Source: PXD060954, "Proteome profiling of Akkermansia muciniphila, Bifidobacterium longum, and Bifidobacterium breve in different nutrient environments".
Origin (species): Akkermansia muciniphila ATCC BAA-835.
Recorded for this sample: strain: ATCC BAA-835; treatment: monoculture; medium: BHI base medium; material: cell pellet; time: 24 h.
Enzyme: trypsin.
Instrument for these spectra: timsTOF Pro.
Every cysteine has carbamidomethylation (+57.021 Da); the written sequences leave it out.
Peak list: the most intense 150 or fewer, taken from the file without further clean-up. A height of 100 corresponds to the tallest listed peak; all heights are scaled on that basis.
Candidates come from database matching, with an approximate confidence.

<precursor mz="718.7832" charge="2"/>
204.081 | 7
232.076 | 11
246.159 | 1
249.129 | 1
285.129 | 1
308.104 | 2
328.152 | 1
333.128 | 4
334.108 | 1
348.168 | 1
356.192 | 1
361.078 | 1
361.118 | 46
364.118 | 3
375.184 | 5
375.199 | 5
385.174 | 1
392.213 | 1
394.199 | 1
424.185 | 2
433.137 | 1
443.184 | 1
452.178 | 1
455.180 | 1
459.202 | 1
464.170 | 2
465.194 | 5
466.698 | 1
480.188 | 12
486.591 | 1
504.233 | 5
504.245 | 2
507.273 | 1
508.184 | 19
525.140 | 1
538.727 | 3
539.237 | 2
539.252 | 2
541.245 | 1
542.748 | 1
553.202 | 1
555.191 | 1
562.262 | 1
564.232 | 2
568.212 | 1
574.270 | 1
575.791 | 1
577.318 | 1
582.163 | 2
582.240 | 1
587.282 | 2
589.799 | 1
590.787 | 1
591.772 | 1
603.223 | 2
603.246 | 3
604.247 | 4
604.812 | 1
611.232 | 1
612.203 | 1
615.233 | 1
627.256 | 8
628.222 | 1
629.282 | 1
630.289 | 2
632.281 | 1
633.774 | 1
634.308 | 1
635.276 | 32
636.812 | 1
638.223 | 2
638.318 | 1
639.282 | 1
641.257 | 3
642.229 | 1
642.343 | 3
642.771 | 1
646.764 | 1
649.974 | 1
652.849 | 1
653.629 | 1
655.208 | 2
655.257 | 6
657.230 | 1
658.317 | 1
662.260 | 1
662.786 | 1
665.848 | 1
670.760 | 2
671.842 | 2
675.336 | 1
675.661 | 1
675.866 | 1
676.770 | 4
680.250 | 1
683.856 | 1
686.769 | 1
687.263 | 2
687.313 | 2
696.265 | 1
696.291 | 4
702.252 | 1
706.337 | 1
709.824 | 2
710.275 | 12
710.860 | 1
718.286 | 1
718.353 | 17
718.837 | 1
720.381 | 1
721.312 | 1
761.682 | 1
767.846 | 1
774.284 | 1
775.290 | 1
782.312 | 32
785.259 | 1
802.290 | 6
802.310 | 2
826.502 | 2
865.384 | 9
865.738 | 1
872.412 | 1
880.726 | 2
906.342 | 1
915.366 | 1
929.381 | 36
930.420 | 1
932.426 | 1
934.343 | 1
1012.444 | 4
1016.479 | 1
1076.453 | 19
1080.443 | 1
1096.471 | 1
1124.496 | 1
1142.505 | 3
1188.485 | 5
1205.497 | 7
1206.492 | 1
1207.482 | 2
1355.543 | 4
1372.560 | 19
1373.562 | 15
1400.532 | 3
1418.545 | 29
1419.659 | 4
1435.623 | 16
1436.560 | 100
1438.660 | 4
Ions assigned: 1436.56 p, 361.12 b3, 929.38 y7, 635.28 y5, 782.31 y6, 508.18 b4, 1076.45 y8, 710.28 p-NH3++, 480.19 a4, 232.08 b2, 865.38 y7-CH4SO, 627.26 a5, 204.08 a2, 1205.50 y9, 802.29 b6, 655.26 b5, 375.20 y3, 465.19 y7++, 1188.49 y9-NH3, 333.13 a3, 538.73 y8++, 603.25 y9++, 504.25 y4, 424.19 int. EFF, 1206.49 y9 M+1, 555.19 int. FM(+15.99)ME, 246.16 y2
Suggested sequence: CAEFFM(+15.99)MEEAR
Estimated probability: 0.99
Modified residues: oxidation on M6
Chemical formula: C60H89N15O20S3
Cleavages seen: 8 of 10
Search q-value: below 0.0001
Residues the ladder does not order: C1-A2, A10-R11